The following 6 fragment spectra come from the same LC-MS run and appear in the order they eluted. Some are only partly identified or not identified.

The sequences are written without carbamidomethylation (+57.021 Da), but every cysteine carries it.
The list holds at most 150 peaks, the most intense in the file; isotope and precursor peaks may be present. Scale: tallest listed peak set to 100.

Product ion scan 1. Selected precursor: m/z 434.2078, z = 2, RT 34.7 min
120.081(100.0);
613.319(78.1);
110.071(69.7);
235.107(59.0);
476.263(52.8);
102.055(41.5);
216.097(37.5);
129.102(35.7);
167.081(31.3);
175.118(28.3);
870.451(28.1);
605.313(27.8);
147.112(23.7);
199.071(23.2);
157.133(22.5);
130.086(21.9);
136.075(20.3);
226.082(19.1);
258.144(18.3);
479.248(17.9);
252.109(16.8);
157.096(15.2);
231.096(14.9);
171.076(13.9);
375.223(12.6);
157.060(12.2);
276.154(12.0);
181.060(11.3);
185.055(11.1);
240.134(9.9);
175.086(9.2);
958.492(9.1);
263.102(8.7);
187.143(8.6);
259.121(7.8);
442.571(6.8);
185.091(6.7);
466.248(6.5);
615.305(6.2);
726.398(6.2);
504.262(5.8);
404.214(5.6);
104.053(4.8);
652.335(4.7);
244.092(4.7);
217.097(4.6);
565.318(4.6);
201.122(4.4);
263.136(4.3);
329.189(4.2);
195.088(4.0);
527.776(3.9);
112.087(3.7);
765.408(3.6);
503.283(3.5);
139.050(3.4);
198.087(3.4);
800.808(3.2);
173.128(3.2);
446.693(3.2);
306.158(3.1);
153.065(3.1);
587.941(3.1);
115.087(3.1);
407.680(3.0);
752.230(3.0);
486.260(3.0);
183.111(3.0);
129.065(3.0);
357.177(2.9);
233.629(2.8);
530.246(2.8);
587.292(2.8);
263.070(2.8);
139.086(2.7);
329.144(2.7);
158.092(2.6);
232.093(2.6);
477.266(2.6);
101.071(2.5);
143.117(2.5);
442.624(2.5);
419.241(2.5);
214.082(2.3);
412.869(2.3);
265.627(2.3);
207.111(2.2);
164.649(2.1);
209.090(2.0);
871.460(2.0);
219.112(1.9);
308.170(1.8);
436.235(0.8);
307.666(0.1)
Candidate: DFTEVEK, probability 85%
Mods: none; Bonds covered: 5 of 6; Neutral mass: 866.401 Da; Residues whose order the peaks leave open: D1-F2
Labelled peaks:
102.055  immonium E
120.081  immonium F
129.102  y1-H2O
130.086  y1-NH3
147.112  y1
235.107  a2
258.144  y2-H2O
263.102  b2
276.154  y2
375.223  y3
504.262  y4
605.313  y5

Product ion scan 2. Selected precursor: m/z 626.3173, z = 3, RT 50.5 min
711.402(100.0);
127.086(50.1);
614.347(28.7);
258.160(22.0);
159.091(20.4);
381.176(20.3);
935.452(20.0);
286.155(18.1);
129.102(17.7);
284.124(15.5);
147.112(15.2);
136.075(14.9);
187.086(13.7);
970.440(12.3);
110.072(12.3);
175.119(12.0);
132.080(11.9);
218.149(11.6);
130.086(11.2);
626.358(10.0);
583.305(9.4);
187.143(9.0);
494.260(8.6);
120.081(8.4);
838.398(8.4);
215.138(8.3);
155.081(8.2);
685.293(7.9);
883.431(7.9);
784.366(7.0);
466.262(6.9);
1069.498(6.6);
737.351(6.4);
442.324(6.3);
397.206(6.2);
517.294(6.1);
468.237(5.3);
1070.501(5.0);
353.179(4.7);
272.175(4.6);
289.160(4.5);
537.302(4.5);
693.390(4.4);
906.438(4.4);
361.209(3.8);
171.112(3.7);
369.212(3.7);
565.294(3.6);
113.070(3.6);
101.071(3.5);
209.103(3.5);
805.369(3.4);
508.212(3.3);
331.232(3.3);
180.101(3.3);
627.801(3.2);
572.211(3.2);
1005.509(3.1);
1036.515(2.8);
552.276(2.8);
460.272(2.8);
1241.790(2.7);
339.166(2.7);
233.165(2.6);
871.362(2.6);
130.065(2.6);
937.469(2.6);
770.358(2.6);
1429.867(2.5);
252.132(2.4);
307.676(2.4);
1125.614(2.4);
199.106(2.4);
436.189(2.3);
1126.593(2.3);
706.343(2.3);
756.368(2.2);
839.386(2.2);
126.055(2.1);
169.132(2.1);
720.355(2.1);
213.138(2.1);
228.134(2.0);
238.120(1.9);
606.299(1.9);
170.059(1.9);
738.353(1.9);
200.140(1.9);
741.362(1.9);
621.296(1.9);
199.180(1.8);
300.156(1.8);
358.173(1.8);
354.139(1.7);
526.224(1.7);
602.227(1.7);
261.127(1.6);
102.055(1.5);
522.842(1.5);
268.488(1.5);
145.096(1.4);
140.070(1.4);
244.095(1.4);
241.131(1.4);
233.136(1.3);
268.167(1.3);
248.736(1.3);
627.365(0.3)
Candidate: ETAQGGLAITPTGQTFER, probability 80%
Neutral mass: 1875.930 Da
Labelled peaks:
101.071  immonium Q
102.055  a1
120.081  immonium F
175.119  y1
284.124  b3-H2O
286.155  y2-H2O
468.237  y8++
526.224  b6-H2O
552.276  y4
583.305  y17+++
737.351  y6
738.353  y6 isotope
838.398  y7
935.452  y8
1036.515  y9
Probably co-isolated: VWIM(+15.99)AHTDVVPPGELAK, charge 3, m/z 627.00; its peaks: y1 147.112, y2 218.149, y3 331.232, y4 460.272, y5 517.294, y6 614.347, y7 711.402, b8 970.440, y11 1125.614

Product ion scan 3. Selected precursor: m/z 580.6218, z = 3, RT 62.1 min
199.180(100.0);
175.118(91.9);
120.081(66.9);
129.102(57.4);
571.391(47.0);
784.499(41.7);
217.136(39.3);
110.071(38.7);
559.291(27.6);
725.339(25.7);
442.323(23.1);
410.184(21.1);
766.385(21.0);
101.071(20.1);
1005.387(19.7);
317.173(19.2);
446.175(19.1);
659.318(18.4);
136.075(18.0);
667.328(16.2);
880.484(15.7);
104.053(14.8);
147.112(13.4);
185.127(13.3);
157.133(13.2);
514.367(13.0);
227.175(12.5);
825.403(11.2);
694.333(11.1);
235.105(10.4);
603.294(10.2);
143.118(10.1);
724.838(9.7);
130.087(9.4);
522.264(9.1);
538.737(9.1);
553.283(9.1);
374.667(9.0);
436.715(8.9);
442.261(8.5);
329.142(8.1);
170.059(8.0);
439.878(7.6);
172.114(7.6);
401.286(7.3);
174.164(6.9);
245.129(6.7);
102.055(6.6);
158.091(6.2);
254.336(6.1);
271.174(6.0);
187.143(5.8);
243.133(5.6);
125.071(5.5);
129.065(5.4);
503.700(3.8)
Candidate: no peptide assigned
Neutral mass: 1738.844 Da

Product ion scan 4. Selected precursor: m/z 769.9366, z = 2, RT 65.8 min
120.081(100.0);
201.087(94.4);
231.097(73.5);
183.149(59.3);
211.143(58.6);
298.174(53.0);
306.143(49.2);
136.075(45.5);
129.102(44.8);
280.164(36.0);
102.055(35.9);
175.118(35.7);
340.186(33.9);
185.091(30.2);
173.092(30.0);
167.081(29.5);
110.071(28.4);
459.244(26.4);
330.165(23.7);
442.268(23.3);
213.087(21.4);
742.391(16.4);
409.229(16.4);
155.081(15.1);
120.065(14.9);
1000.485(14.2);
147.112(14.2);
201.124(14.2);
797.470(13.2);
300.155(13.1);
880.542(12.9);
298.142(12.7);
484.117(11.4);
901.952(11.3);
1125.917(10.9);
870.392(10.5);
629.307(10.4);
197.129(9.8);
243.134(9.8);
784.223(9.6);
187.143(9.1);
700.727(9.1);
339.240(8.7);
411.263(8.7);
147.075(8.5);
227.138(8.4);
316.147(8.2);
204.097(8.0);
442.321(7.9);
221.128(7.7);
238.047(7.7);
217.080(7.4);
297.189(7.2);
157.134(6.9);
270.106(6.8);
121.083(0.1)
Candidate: unassigned
Neutral mass: 1537.859 Da

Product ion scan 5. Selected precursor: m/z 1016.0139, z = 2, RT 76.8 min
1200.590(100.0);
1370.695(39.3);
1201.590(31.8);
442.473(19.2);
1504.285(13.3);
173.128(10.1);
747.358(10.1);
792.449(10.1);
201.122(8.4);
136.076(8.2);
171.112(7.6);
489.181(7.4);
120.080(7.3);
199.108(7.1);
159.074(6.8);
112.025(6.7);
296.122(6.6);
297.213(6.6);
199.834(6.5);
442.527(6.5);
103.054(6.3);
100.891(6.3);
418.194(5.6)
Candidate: TVDPTFGLPAVWISEENR, probability 60%
Neutral mass: 2030.013 Da
Labelled peaks:
120.080  immonium F
171.112  int(GL)
173.128  a2
199.108  int(PT)
201.122  b2
747.358  y6
1200.590  y10
1201.590  y10 isotope
1370.695  y12

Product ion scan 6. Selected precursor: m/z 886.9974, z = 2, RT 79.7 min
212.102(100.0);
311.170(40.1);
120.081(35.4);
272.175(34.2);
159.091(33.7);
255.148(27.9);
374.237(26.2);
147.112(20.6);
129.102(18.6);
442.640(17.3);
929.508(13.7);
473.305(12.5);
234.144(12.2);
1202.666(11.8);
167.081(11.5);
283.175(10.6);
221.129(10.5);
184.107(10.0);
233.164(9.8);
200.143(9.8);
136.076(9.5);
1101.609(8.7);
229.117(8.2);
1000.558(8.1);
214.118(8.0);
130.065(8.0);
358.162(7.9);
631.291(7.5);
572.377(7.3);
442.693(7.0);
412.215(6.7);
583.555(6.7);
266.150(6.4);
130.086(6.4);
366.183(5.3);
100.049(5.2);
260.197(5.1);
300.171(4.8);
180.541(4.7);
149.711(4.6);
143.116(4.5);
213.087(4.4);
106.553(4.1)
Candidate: LFPNVTTAVEEVVNLK, probability 90%
Mods: none; Bonds covered: 8 of 15; Neutral mass: 1771.980 Da; Residues whose order the peaks leave open: L1-V5, A8-E11
Labelled peaks:
120.081  immonium F
129.102  y1-H2O
130.086  y1-NH3
147.112  y1
233.164  a2
260.197  y2
311.170  int(PNV)
358.162  int(VEE)
374.237  y3
412.215  int(PNVT)
473.305  y4
572.377  y5
1000.558  y9
1101.609  y10
1202.666  y11

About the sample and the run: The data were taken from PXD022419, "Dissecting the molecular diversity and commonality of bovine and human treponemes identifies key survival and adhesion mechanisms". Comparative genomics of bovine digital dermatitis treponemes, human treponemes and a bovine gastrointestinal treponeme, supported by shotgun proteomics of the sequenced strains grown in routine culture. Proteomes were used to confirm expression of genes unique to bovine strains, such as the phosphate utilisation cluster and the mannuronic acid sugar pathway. The sample: material: cell pellet. The proteins were cleaved with trypsin. Instrument of acquisition: Q Exactive.